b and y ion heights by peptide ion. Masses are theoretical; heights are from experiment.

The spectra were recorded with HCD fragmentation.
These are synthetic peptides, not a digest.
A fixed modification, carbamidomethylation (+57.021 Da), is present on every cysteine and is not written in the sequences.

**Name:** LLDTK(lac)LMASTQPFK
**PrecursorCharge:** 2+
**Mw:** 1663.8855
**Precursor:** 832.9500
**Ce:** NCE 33
(147.11, 19) <y1>
(227.18, 24) <b2>
(294.18, 10) <y2>
(342.20, 22) <b3>
(391.23, 100) <y3>
(443.25, 6) <b4>
(620.34, 7) <y5>
(643.37, 11) <b5>
(707.37, 27) <y6>
(778.41, 42) <y7>
(909.45, 62) <y8>
(958.53, 6) <b8>
(1022.53, 49) <y9>
(1222.65, 15) <y10>
(1323.70, 13) <y11>
(1438.72, 21) <y12>

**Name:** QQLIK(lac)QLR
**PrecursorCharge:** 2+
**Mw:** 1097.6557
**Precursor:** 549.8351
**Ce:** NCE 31
(175.12, 33) <y1>
(257.12, 16) <b2>
(288.20, 18) <y2>
(308.69, 3) <y4^2+>
(342.21, 1) <b5^2+>
(365.23, 10) <y5^2+>
(370.21, 6) <b3>
(416.26, 36) <y3>
(421.78, 6) <y6^2+>
(462.78, 1) <b7^2+>
(483.29, 2) <b4>
(485.81, 1) <y7^2+>
(616.38, 100) <y4>
(683.41, 1) <b5>
(729.46, 57) <y5>
(811.47, 1) <b6>
(842.55, 66) <y6>
(970.60, 5) <y7>

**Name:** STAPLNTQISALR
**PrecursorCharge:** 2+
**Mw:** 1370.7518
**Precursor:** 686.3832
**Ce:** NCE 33
(175.12, 36) <y1>
(189.09, 9) <b2>
(260.12, 3) <b3>
(288.20, 6) <y2>
(357.18, 7) <b4>
(359.24, 6) <y3>
(446.27, 28) <y4>
(556.82, 58) <y10^2+>
(559.36, 26) <y5>
(592.34, 11) <y11^2+>
(687.41, 33) <y6>
(788.46, 48) <y7>
(902.51, 100) <y8>
(1015.59, 44) <y9>
(1112.64, 90) <y10>
(1183.68, 7) <y11>

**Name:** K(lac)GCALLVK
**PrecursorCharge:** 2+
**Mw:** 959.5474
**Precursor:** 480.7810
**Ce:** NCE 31
(147.11, 100) <y1>
(246.18, 31) <y2>
(258.14, 25) <b2>
(359.27, 11) <y3>
(407.73, 34) <b7^2+>
(472.35, 2) <y4>
(543.39, 11) <y5>
(715.38, 10) <b6>
(760.44, 33) <y7>
(814.45, 21) <b7>

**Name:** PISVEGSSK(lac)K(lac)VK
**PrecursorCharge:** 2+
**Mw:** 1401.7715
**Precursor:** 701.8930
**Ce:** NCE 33
(147.11, 6) <y1>
(211.14, 33) <b2>
(246.18, 3) <y2>
(298.18, 29) <b3>
(397.24, 5) <b4>
(446.30, 13) <y3>
(526.29, 3) <b5>
(553.31, 1) <y9^2+>
(646.41, 6) <y4>
(733.45, 8) <y5>
(820.48, 7) <y6>
(877.50, 43) <y7>
(957.49, 1) <b9>
(1006.54, 47) <y8>
(1105.61, 22) <y9>
(1157.60, 2) <b10>
(1192.64, 100) <y10>
(1305.73, 11) <y11>

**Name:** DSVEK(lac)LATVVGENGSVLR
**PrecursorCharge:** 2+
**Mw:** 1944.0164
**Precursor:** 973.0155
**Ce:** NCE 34
(175.12, 49) <y1>
(288.20, 16) <y2>
(302.13, 13) <b3>
(431.18, 15) <b4>
(531.32, 5) <y5>
(631.29, 25) <b5>
(645.37, 19) <y6>
(744.38, 9) <b6>
(774.41, 6) <y7>
(815.41, 7) <b7>
(831.43, 78) <y8>
(916.46, 7) <b8>
(930.50, 91) <y9>
(1029.57, 42) <y10>
(1130.62, 67) <y11>
(1201.65, 100) <y12>
(1314.74, 52) <y13>
(1514.85, 8) <y14>
(1643.90, 6) <y15>

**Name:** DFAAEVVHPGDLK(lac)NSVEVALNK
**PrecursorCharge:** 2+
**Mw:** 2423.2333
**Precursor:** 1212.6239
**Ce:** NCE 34
(147.11, 28) <y1>
(261.16, 79) <y2>
(263.10, 46) <b2>
(334.14, 76) <b3>
(374.24, 42) <y3>
(405.18, 53) <b4>
(445.28, 64) <y4>
(534.22, 100) <b5>
(544.35, 29) <y5>
(633.29, 95) <b6>
(673.39, 24) <y6>
(726.36, 4) <b13^2+>
(732.36, 37) <b7>
(772.46, 6) <y7>
(778.42, 10) <y14^2+>
(826.90, 18) <b15^2+>
(846.95, 16) <y15^2+>
(859.49, 13) <y8>
(869.42, 58) <b8>
(940.95, 5) <b17^2+>
(973.53, 15) <y9>
(1023.49, 4) <b10>
(1046.06, 4) <y19^2+>
(1138.52, 22) <b11>
(1173.65, 8) <y10>
(1251.60, 17) <b12>
(1286.73, 12) <y11>
(1451.72, 27) <b13>
(1458.78, 17) <y13>
(1555.83, 85) <y14>
(1565.76, 17) <b14>
(1652.79, 10) <b15>
(1692.89, 19) <y15>
(1751.86, 8) <b16>
(1791.96, 6) <y16>
(1880.90, 17) <b17>
(1979.97, 7) <b18>

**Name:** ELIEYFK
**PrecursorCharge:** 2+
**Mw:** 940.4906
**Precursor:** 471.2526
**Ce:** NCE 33
(147.11, 56) <y1>
(243.13, 56) <b2>
(294.18, 98) <y2>
(350.19, 3) <y5^2+>
(356.22, 3) <b3>
(457.24, 73) <y3>
(586.29, 100) <y4>
(699.37, 61) <y5>
(812.46, 4) <y6>

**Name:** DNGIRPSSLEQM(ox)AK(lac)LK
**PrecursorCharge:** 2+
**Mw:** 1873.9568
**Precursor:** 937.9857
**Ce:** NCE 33
(147.11, 69) <y1>
(230.08, 10) <b2>
(260.20, 100) <y2>
(287.10, 34) <b3>
(460.31, 62) <y3>
(531.35, 36) <y4>
(535.27, 11) <b10^2+>
(556.28, 50) <b5>
(599.30, 23) <b11^2+>
(672.81, 24) <b12^2+>
(708.33, 13) <b13^2+>
(740.37, 10) <b7>
(806.44, 8) <y6>
(880.47, 43) <y15^2+>
(940.48, 40) <b9>
(1069.53, 81) <b10>
(1197.59, 50) <b11>
(1319.69, 18) <y11>
(1344.62, 20) <b12>
(1415.66, 38) <b13>
(1615.77, 25) <b14>

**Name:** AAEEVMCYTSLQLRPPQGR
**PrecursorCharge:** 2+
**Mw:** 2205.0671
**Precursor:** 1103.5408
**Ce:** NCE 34
(143.08, 12) <b2>
(175.12, 42) <y1>
(272.12, 14) <b3>
(360.20, 9) <y3>
(401.17, 28) <b4>
(457.25, 14) <y4>
(500.24, 21) <b5>
(554.30, 100) <y5>
(631.28, 13) <b6>
(903.46, 20) <y15^2+>
(967.98, 19) <y16^2+>
(1652.78, 25) <b14>